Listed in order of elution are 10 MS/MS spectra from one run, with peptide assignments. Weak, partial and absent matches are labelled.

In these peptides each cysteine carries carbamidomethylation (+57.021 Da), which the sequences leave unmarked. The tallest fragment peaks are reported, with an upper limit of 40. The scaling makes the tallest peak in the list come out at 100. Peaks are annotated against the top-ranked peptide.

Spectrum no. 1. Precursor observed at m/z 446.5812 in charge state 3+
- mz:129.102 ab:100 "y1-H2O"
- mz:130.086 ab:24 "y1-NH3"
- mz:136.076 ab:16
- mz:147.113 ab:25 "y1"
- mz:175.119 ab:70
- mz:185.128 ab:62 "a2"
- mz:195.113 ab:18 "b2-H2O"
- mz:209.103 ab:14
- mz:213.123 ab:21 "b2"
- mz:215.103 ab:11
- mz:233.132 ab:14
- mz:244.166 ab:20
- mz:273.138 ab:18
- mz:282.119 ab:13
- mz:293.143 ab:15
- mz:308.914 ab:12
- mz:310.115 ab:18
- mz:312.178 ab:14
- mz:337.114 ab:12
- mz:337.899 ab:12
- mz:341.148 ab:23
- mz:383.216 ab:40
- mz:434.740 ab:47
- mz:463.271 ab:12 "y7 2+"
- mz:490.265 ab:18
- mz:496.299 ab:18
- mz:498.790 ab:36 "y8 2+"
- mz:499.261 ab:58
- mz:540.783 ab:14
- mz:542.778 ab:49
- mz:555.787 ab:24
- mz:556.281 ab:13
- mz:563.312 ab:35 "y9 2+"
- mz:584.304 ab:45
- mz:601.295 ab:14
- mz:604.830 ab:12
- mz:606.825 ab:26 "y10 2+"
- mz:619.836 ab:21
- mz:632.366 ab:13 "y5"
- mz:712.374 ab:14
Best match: (+26.02)-VSEAHRETVRK
How sure: 85%
Other contenders: something else (15%)
Mass error: +0.5 ppm | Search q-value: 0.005 | Neutral mass: 1336.722 Da | Stretches of unproven order: H5-R6, E7-R10

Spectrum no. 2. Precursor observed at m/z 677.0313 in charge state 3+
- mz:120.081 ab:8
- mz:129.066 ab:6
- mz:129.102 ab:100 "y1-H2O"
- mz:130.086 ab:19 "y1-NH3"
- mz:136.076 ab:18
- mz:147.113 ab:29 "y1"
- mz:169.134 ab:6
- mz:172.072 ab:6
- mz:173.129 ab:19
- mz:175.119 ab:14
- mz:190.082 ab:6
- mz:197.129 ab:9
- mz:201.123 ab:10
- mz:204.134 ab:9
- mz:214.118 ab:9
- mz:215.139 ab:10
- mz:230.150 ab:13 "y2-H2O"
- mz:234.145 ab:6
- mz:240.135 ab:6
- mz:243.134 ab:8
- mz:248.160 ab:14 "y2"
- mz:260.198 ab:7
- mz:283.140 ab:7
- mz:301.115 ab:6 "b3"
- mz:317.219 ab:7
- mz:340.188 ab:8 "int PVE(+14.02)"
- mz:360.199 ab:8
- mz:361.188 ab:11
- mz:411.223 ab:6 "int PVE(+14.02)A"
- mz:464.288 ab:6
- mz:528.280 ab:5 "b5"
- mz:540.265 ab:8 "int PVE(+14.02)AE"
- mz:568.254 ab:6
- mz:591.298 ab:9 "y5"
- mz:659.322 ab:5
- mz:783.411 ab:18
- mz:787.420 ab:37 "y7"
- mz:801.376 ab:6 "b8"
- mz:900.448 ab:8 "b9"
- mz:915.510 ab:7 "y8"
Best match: DGQKVESGVLTKPVE(+14.02)AETK
How sure: 45%
Other contenders: DGQKVESGVLTKPVEAE(+14.02)TK (45%)
The site of the modification is ambiguous.
Neutral mass: 2028.072 Da

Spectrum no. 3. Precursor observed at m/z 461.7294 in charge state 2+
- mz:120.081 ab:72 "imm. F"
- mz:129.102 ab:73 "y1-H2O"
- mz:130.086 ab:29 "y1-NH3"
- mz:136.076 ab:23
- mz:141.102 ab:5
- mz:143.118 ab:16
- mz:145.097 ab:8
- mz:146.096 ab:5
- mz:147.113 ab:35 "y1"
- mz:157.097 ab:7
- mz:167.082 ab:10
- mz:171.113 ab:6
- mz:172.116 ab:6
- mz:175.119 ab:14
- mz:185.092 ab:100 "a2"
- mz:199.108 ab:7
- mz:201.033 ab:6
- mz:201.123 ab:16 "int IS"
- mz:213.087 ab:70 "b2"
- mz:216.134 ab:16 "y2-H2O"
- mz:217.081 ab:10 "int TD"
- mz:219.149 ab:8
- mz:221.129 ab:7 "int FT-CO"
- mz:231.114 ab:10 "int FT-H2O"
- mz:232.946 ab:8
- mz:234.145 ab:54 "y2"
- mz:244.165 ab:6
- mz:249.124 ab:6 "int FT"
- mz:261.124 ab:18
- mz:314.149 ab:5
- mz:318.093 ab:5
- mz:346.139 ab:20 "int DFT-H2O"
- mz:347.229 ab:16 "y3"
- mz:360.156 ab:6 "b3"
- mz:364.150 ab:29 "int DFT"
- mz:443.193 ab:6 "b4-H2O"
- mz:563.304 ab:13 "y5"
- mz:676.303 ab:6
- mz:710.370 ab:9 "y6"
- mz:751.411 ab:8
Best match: (+26.02)-ADFTDISK
How sure: 90%
Mass error: -0.1 ppm | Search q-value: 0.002 | Neutral mass: 921.444 Da | Stretches of unproven order: A1-D2, T4-D5

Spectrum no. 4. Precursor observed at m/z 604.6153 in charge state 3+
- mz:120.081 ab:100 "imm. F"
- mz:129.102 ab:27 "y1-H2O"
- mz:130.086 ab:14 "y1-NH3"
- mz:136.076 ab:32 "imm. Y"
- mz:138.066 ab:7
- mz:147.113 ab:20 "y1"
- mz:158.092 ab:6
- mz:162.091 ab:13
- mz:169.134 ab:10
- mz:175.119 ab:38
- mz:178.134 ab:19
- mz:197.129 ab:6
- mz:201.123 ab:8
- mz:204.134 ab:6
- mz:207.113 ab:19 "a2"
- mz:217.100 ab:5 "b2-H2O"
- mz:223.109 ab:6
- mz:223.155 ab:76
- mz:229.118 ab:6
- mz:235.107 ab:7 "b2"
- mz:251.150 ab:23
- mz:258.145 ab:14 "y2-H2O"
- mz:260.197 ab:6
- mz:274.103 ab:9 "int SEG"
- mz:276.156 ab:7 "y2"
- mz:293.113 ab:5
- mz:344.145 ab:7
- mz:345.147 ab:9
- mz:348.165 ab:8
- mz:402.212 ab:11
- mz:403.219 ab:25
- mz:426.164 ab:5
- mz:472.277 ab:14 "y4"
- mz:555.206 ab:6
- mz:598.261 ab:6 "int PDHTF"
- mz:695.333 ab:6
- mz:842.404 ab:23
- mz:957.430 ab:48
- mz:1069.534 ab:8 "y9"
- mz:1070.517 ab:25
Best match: FSEGASYPDHTFPVEK selected as M+1
How sure: 90%
Elemental formula: C83H115N19O27 | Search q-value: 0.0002 | Neutral mass: 1810.824 Da (M+1 peak) | Stretches of unproven order: F1-S2, E3-Y7, P8-F12, P13-V14

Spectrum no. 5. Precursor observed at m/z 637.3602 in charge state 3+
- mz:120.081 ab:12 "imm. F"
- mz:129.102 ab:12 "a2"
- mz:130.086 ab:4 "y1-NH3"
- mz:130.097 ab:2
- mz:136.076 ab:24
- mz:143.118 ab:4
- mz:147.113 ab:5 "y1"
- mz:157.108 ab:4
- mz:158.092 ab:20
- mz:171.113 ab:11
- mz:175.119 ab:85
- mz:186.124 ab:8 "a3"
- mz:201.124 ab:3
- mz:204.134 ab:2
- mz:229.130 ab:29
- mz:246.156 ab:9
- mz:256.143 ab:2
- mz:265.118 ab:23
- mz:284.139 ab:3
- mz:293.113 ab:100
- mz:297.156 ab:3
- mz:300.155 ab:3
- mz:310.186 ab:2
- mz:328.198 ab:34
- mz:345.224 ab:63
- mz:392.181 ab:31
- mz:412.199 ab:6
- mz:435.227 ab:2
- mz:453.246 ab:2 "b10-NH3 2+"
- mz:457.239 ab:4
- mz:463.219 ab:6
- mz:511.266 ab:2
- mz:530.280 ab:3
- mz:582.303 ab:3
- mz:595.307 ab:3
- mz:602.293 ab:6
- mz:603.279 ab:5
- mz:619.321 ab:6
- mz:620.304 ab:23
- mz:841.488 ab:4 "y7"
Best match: VGGKPAQVGQFPWQVAIK
How sure: 50%
Other contenders: something else (50%)
Neutral mass: 1909.059 Da

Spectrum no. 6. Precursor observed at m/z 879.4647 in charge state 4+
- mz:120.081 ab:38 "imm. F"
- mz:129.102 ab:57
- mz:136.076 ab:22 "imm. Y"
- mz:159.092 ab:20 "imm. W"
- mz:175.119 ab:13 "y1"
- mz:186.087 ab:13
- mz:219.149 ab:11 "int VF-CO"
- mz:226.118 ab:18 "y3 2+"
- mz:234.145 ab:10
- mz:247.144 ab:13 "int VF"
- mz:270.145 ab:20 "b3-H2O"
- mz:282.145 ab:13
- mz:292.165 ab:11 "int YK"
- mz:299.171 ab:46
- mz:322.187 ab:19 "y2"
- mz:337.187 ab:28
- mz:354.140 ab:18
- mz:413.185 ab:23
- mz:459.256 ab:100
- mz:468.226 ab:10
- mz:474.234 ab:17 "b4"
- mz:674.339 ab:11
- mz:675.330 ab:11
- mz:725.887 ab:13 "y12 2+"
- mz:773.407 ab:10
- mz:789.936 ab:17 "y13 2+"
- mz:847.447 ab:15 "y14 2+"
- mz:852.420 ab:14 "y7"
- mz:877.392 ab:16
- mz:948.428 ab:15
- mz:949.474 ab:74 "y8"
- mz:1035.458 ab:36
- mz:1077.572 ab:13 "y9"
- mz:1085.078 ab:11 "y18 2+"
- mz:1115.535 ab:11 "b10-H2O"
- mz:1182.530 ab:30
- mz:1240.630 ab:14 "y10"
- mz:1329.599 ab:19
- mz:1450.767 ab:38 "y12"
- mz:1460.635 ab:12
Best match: STVWVKN(+0.98)TESIVFVQTDKPIYKPSQSVEFR selected as M+1
How sure: 70%
Other contenders: STVWVKNTESIVFVQTDKPIYKPSQSVEFR selected as M+2 (20%)
A deamidated peptide is hard to tell from a heavier isotope of the unmodified one.
Neutral mass: 3513.830 Da (M+1 peak)

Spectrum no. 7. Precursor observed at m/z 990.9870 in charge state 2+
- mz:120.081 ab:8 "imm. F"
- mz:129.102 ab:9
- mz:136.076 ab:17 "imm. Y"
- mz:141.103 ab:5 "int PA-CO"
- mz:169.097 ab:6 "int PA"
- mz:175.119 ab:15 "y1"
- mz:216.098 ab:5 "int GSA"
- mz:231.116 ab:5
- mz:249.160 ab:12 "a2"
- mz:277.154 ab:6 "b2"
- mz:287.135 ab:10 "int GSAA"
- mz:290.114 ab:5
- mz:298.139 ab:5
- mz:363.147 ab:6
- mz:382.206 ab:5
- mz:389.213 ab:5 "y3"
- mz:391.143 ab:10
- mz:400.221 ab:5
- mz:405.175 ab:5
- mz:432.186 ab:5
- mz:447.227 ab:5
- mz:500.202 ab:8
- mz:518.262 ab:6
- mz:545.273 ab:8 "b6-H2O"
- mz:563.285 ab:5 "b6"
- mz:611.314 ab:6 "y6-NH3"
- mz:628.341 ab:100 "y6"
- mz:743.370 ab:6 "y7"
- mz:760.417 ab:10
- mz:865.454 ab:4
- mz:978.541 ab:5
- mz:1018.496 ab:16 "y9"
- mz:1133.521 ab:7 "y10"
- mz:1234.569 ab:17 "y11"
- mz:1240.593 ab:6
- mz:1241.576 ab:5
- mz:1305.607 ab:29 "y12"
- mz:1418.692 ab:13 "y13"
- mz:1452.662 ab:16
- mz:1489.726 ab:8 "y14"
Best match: LYGSAAIATDFQDPAAAE(+14.02)R
How sure: 85%
Other contenders: something else (15%)
Elemental formula: C87H133N23O30 | Mass error: +0.3 ppm | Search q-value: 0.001 | Neutral mass: 1979.959 Da | Stretches of unproven order: L1-Y2, G3-A5, F11-Q12, P14-A16, A17-E18

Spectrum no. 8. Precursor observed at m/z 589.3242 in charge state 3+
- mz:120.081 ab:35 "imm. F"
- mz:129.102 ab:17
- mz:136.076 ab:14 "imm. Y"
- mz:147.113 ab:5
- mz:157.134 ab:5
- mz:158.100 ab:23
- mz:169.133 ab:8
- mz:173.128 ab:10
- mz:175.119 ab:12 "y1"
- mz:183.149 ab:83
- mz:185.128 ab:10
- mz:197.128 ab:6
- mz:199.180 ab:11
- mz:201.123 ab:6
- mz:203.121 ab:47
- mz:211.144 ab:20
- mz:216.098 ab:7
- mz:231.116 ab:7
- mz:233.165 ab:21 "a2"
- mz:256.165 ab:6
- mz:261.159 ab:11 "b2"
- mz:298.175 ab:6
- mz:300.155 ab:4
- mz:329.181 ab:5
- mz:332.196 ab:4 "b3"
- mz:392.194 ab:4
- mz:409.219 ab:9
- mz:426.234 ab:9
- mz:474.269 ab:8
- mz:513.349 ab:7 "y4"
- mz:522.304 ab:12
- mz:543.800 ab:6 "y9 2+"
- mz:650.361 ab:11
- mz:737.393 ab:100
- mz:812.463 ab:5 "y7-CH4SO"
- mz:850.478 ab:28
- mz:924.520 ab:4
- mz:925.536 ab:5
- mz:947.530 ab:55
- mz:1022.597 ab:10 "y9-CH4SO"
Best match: IFALAYPIM(+15.99)TDKLPR selected as M+1
How sure: 25%
Other contenders: something else (75%)
Neutral mass: 1764.951 Da (M+1 peak)

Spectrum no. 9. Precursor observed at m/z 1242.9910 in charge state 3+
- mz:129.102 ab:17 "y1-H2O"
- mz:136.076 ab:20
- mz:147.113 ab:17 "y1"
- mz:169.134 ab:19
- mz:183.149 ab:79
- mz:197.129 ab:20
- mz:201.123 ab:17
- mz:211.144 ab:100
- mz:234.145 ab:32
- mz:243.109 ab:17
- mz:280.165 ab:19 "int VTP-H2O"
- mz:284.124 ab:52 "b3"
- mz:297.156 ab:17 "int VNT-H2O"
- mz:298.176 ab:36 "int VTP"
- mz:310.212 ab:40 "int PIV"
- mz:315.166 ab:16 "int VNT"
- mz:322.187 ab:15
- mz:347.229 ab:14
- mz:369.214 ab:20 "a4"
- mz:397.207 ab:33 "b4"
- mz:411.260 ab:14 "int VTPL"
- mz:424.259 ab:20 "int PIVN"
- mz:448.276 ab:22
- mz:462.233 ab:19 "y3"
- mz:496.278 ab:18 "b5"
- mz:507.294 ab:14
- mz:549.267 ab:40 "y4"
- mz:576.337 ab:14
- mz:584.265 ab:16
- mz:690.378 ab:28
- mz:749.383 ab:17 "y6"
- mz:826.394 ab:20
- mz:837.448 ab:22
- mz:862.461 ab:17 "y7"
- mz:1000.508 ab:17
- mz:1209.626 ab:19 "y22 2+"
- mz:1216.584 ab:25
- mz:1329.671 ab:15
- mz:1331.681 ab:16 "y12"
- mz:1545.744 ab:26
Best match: DAPIVNTVVTPLSPPTNLHLEANPDTGVLTVSWEK selected as M+2
How sure: 90%
Elemental formula: C167H266N42O54 | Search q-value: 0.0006 | Neutral mass: 3725.951 Da (M+2 peak) | Stretches of unproven order: D1-P3, N6-S13, P14-N23, P24-V28, T30-V31, W33-E34

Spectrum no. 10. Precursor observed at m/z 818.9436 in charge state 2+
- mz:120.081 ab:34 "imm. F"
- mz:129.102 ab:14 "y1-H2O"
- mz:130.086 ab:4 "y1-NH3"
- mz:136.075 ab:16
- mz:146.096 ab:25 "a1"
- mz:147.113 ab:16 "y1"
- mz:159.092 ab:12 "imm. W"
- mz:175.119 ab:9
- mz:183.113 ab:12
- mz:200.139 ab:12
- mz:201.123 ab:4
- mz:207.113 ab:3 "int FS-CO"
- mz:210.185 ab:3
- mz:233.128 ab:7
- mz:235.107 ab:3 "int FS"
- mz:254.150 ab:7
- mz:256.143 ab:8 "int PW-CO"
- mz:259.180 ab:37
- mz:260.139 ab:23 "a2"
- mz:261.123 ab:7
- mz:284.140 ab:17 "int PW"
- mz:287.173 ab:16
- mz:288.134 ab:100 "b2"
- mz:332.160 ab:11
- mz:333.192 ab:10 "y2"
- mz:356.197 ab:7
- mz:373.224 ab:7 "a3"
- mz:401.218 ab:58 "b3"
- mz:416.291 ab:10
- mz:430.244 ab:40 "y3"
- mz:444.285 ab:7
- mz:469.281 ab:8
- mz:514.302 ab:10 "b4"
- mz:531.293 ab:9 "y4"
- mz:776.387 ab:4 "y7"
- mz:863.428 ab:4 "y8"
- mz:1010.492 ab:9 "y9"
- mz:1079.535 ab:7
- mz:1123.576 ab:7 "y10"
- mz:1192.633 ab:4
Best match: (+26.02)-FNLILFSSSATPWK
How sure: 90%
Mass error: +4.0 ppm | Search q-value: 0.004 | Neutral mass: 1635.873 Da | Stretches of unproven order: F1-N2, S8-A10

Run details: Cleavage enzyme: trypsin. Acquisition was done on Q Exactive.